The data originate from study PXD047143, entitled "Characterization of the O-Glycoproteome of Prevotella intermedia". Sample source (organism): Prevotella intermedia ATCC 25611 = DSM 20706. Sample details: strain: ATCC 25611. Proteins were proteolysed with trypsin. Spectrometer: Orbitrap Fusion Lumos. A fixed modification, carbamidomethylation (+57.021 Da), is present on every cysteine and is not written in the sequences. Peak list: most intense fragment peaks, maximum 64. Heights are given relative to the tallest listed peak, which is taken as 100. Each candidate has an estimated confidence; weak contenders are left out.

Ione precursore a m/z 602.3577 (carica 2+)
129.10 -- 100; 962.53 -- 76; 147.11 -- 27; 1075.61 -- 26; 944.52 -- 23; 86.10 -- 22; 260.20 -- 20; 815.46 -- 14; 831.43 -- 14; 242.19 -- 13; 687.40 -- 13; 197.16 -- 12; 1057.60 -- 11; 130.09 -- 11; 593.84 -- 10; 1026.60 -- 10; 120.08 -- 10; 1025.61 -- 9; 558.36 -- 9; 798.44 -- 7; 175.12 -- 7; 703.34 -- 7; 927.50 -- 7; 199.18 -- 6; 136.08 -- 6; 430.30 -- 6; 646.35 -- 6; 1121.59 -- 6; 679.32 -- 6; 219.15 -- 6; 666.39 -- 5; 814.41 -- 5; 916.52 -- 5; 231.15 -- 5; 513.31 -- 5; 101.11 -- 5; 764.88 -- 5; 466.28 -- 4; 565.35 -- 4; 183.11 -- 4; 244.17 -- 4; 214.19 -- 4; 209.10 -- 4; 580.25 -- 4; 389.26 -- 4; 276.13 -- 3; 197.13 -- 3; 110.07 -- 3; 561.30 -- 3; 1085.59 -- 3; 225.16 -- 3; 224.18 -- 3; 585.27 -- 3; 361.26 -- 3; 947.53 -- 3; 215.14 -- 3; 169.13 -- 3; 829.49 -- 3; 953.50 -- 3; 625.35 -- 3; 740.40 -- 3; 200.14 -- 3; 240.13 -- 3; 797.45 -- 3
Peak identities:
mz,ion
129.10,y1-H2O
962.53,y8
147.11,y1
1075.61,y9
944.52,b8
86.10,Imm-L/I
260.20,y2
815.46,y7
831.43,b7
242.19,b2
687.40,y6
1057.60,b9
130.09,y1-NH3
593.84,prec-NH3²⁺
120.08,Imm-F
558.36,y5
798.44,y7-NH3
927.50,b8-NH3
430.30,y4
646.35,b5
814.41,b7-NH3
916.52,a8
101.11,a1
214.19,a2
389.26,b3
276.13,internal FQ
225.16,b2-NH3
224.18,b2-H2O
361.26,a3
797.45,y7-H2O
Assignment: KIFQEQGIIK
Conf.: confident
Molecular formula: C56H94N14O15 | Mass error: -1.2 ppm | Explained intensity: 74% | Bond coverage: 9 of 9 | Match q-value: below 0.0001